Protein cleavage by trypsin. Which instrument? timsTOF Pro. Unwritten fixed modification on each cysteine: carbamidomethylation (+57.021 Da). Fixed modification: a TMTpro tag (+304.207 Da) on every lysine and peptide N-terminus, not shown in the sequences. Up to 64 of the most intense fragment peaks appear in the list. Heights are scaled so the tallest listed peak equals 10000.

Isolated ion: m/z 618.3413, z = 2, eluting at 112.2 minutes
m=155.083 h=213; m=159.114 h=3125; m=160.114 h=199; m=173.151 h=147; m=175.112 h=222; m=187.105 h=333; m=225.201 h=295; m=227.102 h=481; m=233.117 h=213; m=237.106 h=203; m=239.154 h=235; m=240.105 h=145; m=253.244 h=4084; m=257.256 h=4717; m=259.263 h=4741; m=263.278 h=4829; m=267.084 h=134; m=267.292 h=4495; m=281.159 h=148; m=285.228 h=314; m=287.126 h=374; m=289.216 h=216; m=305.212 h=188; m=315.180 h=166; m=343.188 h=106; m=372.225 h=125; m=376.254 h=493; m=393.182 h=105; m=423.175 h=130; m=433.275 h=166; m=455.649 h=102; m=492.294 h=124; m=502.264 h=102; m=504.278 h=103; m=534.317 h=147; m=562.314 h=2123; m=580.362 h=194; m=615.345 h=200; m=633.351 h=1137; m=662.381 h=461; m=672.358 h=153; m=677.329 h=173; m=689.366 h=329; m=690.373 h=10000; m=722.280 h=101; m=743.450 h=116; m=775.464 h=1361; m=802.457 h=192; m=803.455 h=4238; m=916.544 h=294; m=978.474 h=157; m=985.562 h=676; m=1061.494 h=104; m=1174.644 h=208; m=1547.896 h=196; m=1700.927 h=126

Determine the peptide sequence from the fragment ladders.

The precursor sits at m/z 618.3413 with charge 2+, so the neutral mass is 1234.668 Da.

The b ladder begins at 1.007 (a proton) and is read from the N-terminus:
b1 376.254: +375.247 = A with the terminal +304.21
b2 433.275: +57.021 = G
b3 562.314: +129.039 = E
b4 633.351: +71.037 = A
b5 690.373: +57.022 = G
b6 803.455: +113.082 = L/I
b7 916.544: +113.089 = L/I
MH+ - H2O - last b ion: 301.12 = a mass that would fit D + W

Combined: AGEAGLL{301.12}. These steps give only the mass of each gap. L stands for leucine or isoleucine, which have the same mass.

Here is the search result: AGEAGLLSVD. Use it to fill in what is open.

- SVD: calculated 301.127, observed 301.12
Whole peptide: calculated 1234.673 Da, measured 1234.668.

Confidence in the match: 0.99
What each peak is: y2 233.117 | tag ion 305.212 | b1 376.254 | b2 433.275 | a3 534.317 | b3 562.314 | b4-18 615.345 | b4 633.351 | a5 662.381 | b5-18 672.358 | b5 690.373 | a6 775.464 | b6 803.455 | b7 916.544 | b8-18 985.562